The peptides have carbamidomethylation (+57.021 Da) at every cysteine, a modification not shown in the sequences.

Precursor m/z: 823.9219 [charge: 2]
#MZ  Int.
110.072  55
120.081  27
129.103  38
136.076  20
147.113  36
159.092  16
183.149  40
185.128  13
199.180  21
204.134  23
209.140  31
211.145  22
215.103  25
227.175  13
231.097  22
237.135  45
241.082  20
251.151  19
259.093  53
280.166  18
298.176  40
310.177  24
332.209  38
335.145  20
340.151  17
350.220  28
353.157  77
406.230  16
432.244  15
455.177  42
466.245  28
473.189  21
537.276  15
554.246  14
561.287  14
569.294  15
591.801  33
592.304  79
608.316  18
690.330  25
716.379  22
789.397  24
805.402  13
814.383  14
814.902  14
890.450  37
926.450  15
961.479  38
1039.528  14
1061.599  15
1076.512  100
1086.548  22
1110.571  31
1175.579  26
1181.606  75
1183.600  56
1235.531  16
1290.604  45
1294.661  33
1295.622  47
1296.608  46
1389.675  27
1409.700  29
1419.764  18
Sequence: SQHIAALIEDYTTGK
How sure: confident, 99%
Mods: none | Precursor mass error: -1.2 ppm | Bond coverage: 10 of 14 | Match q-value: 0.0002 | Protein match: Ankyrin repeat and sterile alpha motif domain containing 1A (ANKS1A, A0A8V1A543) | Residues: 302-316 | Organism: Gallus gallus | Measured neutral mass: 1645.829 Da
Peak assignments:
- y1, 147.113
- y2, 204.134
- y4, 406.230
- y5, 569.294
- y8, 926.450
- y9, 1039.528
- y10, 1110.571
- y11, 1181.606
- y13++, 716.379
- b3, 353.157
- b4, 466.245
- b5, 537.276
- b6, 608.316
- y1-H2O, 129.103
- b3-H2O, 335.145
- H immonium, 110.072
- Y immonium, 136.076

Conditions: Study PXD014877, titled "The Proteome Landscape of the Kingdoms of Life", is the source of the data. Experimental condition: organism: Gallus gallus; fraction: high-pH fraction 7. The proteins had been digested by trypsin. Precursors were fragmented using HCD; instrument: Q Exactive.